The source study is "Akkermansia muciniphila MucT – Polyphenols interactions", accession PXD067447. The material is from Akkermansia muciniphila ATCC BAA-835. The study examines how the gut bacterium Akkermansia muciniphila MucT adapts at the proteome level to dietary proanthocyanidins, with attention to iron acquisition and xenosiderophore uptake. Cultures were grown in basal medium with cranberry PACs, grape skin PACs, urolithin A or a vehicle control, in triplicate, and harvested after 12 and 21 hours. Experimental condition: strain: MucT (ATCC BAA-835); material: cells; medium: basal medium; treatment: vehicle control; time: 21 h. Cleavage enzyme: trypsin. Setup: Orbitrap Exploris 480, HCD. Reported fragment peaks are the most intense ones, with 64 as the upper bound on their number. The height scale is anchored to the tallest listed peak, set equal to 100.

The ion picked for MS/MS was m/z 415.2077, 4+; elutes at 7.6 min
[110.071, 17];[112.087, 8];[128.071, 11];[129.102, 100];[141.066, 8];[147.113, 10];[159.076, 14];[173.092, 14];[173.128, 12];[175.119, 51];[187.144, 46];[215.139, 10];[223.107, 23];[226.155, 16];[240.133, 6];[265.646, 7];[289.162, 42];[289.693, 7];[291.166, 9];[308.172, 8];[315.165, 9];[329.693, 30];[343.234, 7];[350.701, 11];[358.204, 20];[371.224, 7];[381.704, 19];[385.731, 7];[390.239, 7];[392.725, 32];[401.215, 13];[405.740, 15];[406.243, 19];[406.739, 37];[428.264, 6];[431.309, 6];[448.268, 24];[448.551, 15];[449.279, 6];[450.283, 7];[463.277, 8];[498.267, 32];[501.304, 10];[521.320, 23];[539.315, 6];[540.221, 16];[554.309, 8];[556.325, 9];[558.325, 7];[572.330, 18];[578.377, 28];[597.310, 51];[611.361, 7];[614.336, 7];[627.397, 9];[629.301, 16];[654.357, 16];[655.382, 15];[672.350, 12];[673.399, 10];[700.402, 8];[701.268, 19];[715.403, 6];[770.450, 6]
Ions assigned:
159.076,a2
315.165,b3
350.701,y7²⁺
405.740,y8-H2O²⁺
448.551,y13³⁺
463.277,y9²⁺
700.402,y7
Best match: GEKPCDCPKKGEAPKA
Est. probability: 0.60
Precursor neutral mass: 1656.802 Da